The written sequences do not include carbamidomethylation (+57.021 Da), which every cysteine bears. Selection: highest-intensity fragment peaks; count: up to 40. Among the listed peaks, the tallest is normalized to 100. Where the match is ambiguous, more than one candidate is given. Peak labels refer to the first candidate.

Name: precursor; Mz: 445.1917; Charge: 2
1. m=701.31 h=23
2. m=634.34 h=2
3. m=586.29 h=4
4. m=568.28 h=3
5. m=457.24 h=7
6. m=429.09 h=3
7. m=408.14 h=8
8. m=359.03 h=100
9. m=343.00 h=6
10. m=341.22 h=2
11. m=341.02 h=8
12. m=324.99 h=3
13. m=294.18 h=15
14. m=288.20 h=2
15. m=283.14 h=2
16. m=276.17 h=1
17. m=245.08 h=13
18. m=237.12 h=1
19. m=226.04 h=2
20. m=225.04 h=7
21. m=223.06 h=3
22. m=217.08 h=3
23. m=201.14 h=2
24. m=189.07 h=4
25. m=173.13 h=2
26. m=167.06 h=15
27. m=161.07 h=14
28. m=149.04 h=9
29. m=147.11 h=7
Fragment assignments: [(147.11, "y1"), (294.18, "y2"), (457.24, "y3"), (586.29, "y4"), (701.31, "y5"), (189.07, "b2"), (276.17, "y2-18"), (568.28, "y4-18"), (161.07, "a2"), (408.14, "internal DEY")]
Best match: GMDEYFK
Confidence: 0.99
PTMs: none
Molecular formula: C40H56N8O13S
Precursor error: +0.1 ppm
Matched intensity: 33%
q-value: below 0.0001
Observed mass: 888.369 Da

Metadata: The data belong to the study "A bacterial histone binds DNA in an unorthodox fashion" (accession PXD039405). Sample details: organism: Bdellovibrio bacteriovorus; material: cells; extract: whole cell extract; method: Q Exactive, HCD, 120 min gradient. Proteins were cut into peptides with trypsin. Fragmentation was carried out by HCD.